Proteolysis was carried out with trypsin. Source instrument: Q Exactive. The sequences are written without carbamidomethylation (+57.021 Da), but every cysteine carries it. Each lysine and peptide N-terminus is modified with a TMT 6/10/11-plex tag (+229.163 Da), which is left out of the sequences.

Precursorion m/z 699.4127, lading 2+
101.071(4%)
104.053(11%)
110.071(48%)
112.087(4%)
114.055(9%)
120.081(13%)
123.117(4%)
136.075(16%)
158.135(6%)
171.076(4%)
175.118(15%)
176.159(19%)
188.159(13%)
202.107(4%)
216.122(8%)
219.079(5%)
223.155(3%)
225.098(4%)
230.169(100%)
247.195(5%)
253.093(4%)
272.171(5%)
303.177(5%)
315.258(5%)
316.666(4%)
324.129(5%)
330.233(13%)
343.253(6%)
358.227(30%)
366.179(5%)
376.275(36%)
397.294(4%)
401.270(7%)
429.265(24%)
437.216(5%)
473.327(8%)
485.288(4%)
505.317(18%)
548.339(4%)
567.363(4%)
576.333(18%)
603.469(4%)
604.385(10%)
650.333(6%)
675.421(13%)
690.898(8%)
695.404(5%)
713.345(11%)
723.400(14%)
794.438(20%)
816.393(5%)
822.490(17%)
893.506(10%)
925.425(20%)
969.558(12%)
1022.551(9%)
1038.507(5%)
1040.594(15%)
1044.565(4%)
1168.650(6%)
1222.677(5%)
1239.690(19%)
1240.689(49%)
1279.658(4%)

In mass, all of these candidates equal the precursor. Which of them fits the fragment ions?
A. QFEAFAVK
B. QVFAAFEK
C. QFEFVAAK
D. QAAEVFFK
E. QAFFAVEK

Choice E, QAFFAVEK. Matched fragment ions of the b and y series: 4 for A, 6 for B, 4 for C, 7 for D and 14 for E.

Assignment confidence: 99%
Ion assignments:
- 101.07: Imm-Q
- 120.08: Imm-F
- 230.17: whole tag
- 330.23: a1+
- 358.23: b1+
- 366.18: AFF internal
- 376.28: y1+
- 401.27: a2+
- 429.27: b2+
- 437.22: AFFA internal
- 505.32: y2+
- 548.34: a3+
- 576.33: b3+
- 604.39: y3+
- 675.42: y4+
- 690.90: parent-NH3++
- 695.40: a4+
- 723.40: b4+
- 794.44: b5+
- 822.49: y5+
- 893.51: b6+
- 969.56: y6+
- 1022.55: b7+
- 1040.59: y7+